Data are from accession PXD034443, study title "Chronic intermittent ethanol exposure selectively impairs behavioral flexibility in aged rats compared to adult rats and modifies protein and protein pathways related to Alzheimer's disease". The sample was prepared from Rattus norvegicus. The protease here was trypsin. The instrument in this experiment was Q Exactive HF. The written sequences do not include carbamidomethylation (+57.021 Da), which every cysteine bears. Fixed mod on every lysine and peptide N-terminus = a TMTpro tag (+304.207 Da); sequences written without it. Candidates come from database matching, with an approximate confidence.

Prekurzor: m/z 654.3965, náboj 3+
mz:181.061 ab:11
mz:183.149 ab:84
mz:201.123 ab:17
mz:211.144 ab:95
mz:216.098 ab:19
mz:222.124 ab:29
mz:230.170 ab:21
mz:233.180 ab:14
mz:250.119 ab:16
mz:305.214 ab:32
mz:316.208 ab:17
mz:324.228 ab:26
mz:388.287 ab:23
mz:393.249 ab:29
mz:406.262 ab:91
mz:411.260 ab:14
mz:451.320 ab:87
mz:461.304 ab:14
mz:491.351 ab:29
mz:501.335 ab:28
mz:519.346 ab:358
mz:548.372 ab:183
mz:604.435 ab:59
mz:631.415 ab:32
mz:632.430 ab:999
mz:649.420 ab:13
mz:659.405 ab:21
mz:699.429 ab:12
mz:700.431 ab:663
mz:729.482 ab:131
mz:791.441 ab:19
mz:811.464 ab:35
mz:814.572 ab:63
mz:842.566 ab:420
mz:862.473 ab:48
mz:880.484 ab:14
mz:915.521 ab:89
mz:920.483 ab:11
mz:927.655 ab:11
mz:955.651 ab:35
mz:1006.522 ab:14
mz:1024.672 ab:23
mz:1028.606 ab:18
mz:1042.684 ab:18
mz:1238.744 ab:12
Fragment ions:
632.430	b(3)
842.566	b(5)
519.346	b(2)
548.372	y(2)
729.482	b(4)
211.144	IP internal
406.262	b(1)
451.320	y(1)
183.149	IP-CO internal
814.572	a(5)
604.435	a(3)
955.651	b(6)
305.214	cleaved tag
631.415	y(3)
491.351	a(2)
501.335	b(2)-H2O
324.228	IIP internal
1024.672	b(7)-H2O
216.098	SQ internal
791.441	y(4)
1042.684	b(7)
316.208	y(3)++
201.123	IS internal
1006.522	y(6)
411.260	PLIS internal
927.655	a(6)
Best candidate: TIIPLISQCT[-18.0106]PK
Estimated probability: 0.45
Runners-up: TIIPLIS[-18.0106]QCTPK (prob. 0.40)
Localization is not certain.
Measured neutral mass: 1960.168 Da